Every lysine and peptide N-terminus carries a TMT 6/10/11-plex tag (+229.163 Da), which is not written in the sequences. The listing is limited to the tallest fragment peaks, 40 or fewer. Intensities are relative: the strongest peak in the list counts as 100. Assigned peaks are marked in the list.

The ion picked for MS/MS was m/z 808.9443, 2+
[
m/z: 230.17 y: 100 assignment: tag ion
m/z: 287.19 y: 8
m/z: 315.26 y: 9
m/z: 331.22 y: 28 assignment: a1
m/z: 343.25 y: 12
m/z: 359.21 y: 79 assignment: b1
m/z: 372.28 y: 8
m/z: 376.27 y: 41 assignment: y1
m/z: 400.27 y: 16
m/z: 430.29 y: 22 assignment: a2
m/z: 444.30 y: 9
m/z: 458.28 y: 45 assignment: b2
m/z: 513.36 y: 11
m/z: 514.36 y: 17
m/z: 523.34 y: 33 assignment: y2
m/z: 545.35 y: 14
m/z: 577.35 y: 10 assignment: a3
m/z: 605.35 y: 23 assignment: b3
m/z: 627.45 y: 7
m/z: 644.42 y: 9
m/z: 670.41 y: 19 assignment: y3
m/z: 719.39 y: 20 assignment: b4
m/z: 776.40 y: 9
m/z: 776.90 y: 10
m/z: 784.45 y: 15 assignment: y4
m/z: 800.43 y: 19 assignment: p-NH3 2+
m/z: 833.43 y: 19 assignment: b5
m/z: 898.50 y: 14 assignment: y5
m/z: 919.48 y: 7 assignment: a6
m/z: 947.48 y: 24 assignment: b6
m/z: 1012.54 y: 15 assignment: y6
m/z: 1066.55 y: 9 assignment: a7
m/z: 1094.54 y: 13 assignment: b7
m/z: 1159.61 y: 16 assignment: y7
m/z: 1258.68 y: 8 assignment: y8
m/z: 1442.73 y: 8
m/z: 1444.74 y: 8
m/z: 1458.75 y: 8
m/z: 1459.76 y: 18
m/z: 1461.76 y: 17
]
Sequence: EVFNNNFFK, probability 99%
Molecular formula: C71[13C]8H115N15[15N]2O19
Explained intensity: 75%
Bonds covered: 8 of 8
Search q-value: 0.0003
Neutral mass: 1615.874 Da
Order taken from the database: none

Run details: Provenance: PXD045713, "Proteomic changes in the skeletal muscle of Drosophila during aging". The biological source of the sample is Drosophila melanogaster. Experimental condition: run type: fraction series; strain: w1118; material: thorax (skeletal muscle), male; mixed conditions: age 1 week and 8 weeks; fraction: 3. Digestion: trypsin. Fragment spectra were generated by HCD and measured on Orbitrap Fusion.